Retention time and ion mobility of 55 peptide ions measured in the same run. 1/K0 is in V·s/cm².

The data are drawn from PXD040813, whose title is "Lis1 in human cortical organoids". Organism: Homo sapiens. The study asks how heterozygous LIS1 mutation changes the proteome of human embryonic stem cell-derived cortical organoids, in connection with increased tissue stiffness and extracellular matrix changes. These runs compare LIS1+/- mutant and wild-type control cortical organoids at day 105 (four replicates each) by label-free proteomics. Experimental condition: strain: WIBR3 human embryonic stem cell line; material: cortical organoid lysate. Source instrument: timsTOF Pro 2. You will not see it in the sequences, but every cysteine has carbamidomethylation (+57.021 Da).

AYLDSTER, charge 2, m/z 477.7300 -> 1/K0 0.807, RT 13.5 min
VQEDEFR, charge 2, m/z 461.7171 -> 1/K0 0.773, RT 13.0 min
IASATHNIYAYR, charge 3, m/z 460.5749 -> 1/K0 0.751, RT 21.9 min
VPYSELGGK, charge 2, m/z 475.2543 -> 1/K0 0.783, RT 20.4 min
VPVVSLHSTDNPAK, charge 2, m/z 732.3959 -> 1/K0 0.988, RT 26.6 min
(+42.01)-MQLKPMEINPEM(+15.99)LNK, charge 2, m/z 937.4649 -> 1/K0 1.107, RT 61.5 min
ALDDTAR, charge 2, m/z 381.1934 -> 1/K0 0.722, RT 5.2 min
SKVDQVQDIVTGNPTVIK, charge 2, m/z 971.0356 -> 1/K0 1.095, RT 48.0 min
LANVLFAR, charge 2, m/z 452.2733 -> 1/K0 0.768, RT 43.0 min
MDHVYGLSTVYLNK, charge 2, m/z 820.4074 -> 1/K0 1.021, RT 48.8 min
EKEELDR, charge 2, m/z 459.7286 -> 1/K0 0.763, RT 0.7 min
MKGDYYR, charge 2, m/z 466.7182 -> 1/K0 0.793, RT 5.8 min
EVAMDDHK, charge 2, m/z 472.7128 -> 1/K0 0.767, RT 2.2 min
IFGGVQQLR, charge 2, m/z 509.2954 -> 1/K0 0.825, RT 36.6 min
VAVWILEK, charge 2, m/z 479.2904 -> 1/K0 0.766, RT 54.1 min
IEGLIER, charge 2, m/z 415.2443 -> 1/K0 0.747, RT 25.5 min
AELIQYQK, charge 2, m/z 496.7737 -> 1/K0 0.819, RT 22.4 min
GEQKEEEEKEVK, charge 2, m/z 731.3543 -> 1/K0 0.962, RT 0.4 min
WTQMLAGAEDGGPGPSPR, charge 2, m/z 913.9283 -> 1/K0 1.049, RT 44.9 min
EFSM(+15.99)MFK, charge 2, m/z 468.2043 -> 1/K0 0.773, RT 35.1 min
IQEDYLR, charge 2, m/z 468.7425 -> 1/K0 0.804, RT 23.1 min
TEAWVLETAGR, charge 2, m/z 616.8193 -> 1/K0 0.893, RT 44.7 min
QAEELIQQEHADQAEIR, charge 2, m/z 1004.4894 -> 1/K0 1.136, RT 32.7 min
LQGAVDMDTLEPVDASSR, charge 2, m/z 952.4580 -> 1/K0 1.082, RT 52.7 min
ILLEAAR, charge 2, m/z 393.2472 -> 1/K0 0.741, RT 25.9 min
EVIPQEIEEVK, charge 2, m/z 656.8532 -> 1/K0 0.913, RT 45.5 min
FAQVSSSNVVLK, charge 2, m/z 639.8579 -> 1/K0 0.911, RT 36.7 min
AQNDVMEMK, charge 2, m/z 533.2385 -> 1/K0 0.847, RT 17.7 min
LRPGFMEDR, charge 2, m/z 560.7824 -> 1/K0 0.863, RT 22.0 min
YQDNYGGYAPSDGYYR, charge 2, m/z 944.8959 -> 1/K0 1.078, RT 39.7 min
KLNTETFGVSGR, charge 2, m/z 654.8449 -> 1/K0 0.914, RT 22.7 min
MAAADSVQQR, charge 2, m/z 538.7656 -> 1/K0 0.829, RT 9.5 min
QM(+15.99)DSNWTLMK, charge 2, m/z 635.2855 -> 1/K0 0.911, RT 37.1 min
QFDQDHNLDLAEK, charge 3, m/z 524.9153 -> 1/K0 0.829, RT 30.5 min
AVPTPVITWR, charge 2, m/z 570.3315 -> 1/K0 0.847, RT 52.8 min
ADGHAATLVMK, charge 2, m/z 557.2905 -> 1/K0 0.858, RT 14.2 min
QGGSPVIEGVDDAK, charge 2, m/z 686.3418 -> 1/K0 0.929, RT 28.5 min
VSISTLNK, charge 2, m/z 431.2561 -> 1/K0 0.746, RT 20.6 min
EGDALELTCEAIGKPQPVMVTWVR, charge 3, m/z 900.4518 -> 1/K0 0.967, RT 72.4 min
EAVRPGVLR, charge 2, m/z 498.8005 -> 1/K0 0.809, RT 13.6 min
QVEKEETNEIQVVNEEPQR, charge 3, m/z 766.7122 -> 1/K0 0.960, RT 29.7 min
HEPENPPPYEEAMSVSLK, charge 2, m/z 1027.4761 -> 1/K0 1.134, RT 48.6 min
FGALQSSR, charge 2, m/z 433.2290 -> 1/K0 0.755, RT 13.8 min
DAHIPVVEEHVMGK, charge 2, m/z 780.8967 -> 1/K0 1.013, RT 36.2 min
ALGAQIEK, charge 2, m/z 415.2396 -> 1/K0 0.741, RT 11.5 min
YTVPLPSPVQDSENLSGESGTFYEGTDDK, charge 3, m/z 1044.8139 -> 1/K0 1.000, RT 66.9 min
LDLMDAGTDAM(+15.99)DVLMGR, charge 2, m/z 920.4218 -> 1/K0 1.110, RT 76.8 min
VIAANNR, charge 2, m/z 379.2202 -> 1/K0 0.701, RT 3.1 min
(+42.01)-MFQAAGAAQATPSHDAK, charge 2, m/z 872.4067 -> 1/K0 1.131, RT 39.1 min
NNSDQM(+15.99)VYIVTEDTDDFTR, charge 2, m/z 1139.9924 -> 1/K0 1.150, RT 54.6 min
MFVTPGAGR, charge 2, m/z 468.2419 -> 1/K0 0.755, RT 25.3 min
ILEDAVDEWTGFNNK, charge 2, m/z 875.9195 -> 1/K0 1.051, RT 63.5 min
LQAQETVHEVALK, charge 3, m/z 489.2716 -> 1/K0 0.768, RT 28.4 min
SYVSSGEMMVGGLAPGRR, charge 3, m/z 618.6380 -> 1/K0 0.907, RT 47.0 min
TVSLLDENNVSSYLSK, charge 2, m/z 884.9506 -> 1/K0 1.058, RT 62.7 min